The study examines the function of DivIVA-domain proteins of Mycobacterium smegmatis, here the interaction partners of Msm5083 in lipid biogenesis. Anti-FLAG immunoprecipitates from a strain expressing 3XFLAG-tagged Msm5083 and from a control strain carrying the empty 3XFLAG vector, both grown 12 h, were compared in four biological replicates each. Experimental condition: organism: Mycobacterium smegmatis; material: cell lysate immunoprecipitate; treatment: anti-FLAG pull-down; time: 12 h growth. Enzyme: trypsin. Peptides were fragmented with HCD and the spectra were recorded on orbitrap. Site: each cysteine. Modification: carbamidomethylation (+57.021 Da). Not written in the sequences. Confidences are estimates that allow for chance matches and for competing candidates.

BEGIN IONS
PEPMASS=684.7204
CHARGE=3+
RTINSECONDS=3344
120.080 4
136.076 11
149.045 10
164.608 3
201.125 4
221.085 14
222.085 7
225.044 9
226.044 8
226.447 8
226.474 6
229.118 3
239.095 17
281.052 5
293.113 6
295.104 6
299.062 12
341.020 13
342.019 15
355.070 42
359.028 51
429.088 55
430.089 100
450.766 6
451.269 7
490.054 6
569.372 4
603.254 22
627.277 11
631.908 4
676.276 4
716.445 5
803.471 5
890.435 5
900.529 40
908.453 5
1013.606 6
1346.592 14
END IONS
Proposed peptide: GGTPSSPALASILPSFPALLR
P(correct): 90%
Other candidates: none close
PTMs: none
Molecular formula: C94H154N24O27
Monoisotopic mass: 2051.1415 Da
Precursor mass error: -1.0 ppm
Intensity explained: 13%
Neutral mass: 2051.139 Da
Order not fixed by the main ion series: G1-I12, P17-R21
What each peak is: immonium F at 120.080; y8++ at 450.766; y5 at 569.372; y6 at 716.445; y7 at 803.471; y8 at 900.529; y9 at 1013.606